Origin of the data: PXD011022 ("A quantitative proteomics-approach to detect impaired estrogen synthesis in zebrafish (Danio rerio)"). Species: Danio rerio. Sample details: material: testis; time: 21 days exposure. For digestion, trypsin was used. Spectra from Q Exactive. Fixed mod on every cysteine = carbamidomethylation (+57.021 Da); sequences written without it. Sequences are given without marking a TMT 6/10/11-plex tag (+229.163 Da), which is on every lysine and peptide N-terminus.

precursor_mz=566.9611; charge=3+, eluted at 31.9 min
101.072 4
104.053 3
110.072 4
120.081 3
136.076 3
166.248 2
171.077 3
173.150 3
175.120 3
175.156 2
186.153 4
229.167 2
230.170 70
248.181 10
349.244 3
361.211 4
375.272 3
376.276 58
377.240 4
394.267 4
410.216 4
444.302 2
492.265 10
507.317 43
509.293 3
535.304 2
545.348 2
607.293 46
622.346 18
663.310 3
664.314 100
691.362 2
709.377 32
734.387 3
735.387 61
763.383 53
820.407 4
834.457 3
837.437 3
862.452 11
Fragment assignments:
- 376.276: y1 +K
- 507.317: y2 +M
- 622.346: y3 +D
- 709.377: y4 +S
- 837.437: y5 +Q
- 377.240: b1 +F
- 492.265: b2 +D
- 607.293: b3 +D
- 664.314: b4 +G
- 763.383: b5 +V
- 862.452: b6 +V
- 691.362: y4-H2O
- 820.407: y5-NH3
- 410.216: y5-H2O++
- 349.244: a1
- 735.387: a5
- 834.457: a6
- 101.072: immonium Q
- 104.053: immonium M
- 120.081: immonium F
- 230.170: cleaved tag
Suggested sequence: FDDGVVQSDMK
Confidence: firm, 99%
Chemical formula: C68[13C]8H121N15[15N]2O24S
Calculated monoisotopic mass: 1697.8700 Da
Precursor mass error: -5.0 ppm
Matched intensity: 90%
Bonds covered: 10 of 10
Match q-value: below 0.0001
From protein: Heat shock cognate 71 kDa protein (hspa8, Q90473)
Location: 78-88
Stretches of unproven order: none